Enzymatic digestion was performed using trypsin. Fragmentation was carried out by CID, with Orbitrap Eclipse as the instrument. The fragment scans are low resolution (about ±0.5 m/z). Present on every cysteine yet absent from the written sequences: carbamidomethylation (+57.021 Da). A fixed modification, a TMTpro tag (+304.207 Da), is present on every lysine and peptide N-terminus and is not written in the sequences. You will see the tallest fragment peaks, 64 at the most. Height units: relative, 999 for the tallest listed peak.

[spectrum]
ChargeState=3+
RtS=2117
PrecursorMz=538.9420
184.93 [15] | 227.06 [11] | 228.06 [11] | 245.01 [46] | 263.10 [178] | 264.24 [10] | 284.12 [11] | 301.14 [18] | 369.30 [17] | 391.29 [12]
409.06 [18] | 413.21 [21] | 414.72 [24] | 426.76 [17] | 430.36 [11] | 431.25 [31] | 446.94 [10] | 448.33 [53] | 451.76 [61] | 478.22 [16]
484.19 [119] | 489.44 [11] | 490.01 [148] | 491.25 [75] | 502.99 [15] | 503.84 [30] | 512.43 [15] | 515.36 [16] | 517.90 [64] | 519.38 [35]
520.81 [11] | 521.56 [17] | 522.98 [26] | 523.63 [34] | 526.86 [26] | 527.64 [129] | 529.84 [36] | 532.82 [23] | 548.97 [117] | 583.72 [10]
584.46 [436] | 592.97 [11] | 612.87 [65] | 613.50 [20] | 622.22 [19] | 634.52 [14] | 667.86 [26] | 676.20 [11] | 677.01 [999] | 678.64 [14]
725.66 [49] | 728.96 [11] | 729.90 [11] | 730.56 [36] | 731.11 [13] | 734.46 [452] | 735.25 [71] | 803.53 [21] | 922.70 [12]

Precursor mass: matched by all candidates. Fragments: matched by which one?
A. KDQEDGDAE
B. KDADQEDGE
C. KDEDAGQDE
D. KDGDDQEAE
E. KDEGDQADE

The answer is C.

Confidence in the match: 99%
Labelled peaks:
263.10: y2
448.33: y4
519.38: y5
548.97: b4^2+
584.46: b5^2+
612.87: b6^2+
677.01: b7^2+
725.66: b8-H2O^2+
734.46: b8^2+